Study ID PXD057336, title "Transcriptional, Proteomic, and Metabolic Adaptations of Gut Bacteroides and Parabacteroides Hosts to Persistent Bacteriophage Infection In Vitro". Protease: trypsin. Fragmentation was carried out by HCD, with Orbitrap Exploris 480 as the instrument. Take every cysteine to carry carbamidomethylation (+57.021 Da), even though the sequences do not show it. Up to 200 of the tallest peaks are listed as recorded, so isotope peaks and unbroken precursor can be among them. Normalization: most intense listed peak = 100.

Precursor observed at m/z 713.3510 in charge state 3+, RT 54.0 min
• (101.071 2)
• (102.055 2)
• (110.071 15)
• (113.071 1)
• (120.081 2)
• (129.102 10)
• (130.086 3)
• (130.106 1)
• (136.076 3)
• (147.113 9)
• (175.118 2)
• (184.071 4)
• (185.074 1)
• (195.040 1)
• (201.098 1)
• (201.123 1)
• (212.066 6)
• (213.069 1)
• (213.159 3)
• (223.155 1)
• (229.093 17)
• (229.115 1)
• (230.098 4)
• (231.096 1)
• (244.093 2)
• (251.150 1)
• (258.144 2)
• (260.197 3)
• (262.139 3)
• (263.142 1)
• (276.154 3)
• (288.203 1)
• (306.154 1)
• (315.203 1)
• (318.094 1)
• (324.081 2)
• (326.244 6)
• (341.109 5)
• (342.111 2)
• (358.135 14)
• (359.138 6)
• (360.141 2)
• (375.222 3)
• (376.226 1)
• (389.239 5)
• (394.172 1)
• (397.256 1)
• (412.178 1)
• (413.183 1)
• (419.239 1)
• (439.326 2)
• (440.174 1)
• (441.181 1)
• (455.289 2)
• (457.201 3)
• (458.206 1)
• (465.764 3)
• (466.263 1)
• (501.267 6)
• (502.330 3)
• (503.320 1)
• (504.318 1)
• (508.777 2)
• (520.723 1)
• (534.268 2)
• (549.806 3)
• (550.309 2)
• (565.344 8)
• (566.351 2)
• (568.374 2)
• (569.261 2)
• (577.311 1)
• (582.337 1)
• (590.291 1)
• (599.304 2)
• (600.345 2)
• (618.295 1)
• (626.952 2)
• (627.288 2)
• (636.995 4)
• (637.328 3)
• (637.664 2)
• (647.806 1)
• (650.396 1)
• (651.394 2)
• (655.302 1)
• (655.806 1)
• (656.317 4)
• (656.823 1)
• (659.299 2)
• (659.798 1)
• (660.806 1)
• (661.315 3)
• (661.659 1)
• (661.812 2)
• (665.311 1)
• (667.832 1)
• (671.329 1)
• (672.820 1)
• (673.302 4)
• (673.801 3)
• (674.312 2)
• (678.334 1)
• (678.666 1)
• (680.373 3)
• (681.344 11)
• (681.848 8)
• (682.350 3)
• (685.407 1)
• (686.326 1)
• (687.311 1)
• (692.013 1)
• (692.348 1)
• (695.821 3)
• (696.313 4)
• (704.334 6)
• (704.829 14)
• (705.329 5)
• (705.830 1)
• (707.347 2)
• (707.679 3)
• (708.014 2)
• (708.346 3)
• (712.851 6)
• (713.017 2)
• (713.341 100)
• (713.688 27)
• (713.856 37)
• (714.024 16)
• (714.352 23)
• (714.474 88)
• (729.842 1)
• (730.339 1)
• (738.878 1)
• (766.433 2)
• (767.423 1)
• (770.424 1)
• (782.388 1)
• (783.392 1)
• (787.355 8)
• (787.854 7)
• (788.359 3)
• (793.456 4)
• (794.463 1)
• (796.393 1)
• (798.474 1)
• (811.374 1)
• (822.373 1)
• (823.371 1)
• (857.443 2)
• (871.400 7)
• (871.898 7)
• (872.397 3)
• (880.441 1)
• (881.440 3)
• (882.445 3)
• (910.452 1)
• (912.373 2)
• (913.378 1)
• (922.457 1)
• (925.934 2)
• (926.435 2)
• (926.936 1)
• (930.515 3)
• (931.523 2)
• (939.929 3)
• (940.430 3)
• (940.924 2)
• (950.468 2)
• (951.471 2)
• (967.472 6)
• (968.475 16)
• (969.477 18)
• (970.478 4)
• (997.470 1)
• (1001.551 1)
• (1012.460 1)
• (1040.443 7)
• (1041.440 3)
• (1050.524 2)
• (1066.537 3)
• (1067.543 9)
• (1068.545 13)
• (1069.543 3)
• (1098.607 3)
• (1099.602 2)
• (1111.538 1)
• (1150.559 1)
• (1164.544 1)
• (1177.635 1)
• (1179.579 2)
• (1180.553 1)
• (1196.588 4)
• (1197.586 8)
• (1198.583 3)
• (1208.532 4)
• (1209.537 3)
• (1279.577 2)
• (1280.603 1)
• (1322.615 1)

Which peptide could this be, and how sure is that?
#1 GGDYRESFQPAHIDPAHLK | secure

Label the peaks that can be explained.
immonium Q at 101.07; immonium E at 102.06; immonium H at 110.07; immonium F at 120.08; y1-H2O at 129.10; y1-NH3 at 130.09; y1-H2O M+1 at 130.11; immonium Y at 136.08; y1 at 147.11; b3-H2O at 212.07; b3-H2O M+1 at 213.07; y2 at 260.20; int. PAH at 306.15; y3 at 397.26; int. PAHI at 419.24; y8++ at 465.76; y8++ M+1 at 466.26; b9++ at 520.72; int. PAHID at 534.27; y10++ at 549.81; y10++ M+1 at 550.31; y5 at 565.34; y5 M+1 at 566.35; y16+++ at 637.00; y16+++ M+1 at 637.33; y16+++ M+2 at 637.66; b12++ at 673.30; b12++ M+1 at 673.80; y6 at 680.37; p-H2O+++ at 707.35; p-H2O+++ M+1 at 707.68; p-H2O+++ M+2 at 708.01; p-H2O+++ M+3 at 708.35; b13++ at 729.84; b13++ M+1 at 730.34; b14++ at 787.36; b14++ M+1 at 787.85; b14++ M+2 at 788.36; y7 at 793.46; y7 M+1 at 794.46; b16++ at 871.40; b16++ M+1 at 871.90; b16++ M+2 at 872.40; y8 at 930.52; y8 M+1 at 931.52; b17++ at 939.93; b17++ M+1 at 940.43; b17++ M+2 at 940.92; y9 at 1001.55; b9 at 1040.44; b9 M+1 at 1041.44; y10 at 1098.61; y10 M+1 at 1099.60; b11 at 1208.53; b11 M+1 at 1209.54